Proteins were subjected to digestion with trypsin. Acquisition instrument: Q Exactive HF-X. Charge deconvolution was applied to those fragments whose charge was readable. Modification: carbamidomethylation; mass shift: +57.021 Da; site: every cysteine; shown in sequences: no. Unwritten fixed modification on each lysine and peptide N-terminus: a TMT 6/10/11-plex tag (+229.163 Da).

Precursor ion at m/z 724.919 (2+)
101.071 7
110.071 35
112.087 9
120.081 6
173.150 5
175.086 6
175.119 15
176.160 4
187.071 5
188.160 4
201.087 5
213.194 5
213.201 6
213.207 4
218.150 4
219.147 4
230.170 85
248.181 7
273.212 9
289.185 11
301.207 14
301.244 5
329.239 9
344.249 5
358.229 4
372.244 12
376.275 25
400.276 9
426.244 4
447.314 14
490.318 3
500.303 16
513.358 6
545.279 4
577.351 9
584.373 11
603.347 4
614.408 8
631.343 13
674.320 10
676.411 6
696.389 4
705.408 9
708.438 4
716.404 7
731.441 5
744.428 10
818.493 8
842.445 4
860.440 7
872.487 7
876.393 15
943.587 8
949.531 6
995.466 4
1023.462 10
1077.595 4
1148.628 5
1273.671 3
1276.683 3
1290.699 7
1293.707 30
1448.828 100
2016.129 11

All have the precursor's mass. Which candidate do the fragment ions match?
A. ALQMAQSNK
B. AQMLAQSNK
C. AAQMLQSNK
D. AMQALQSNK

Choose C, AAQMLQSNK. Ion matches (b and y): 8 for A, 8 for B, 14 for C and 10 for D.

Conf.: secure, 99%
Interpreted peaks: 101.071 is imm. Q, 230.170 is whole tag, 273.212 is a1, 301.207 is b1, 344.249 is a2, 372.244 is b2, 376.275 is y1, 490.318 is y2, 500.303 is b3, 577.351 is y3, 603.347 is a4, 631.343 is b4, 705.408 is y4, 716.404 is parent-17(2+), 744.428 is b5, 818.493 is y5, 872.487 is b6, 949.531 is y6, 1077.595 is y7, 1148.628 is y8, 1448.828 is parent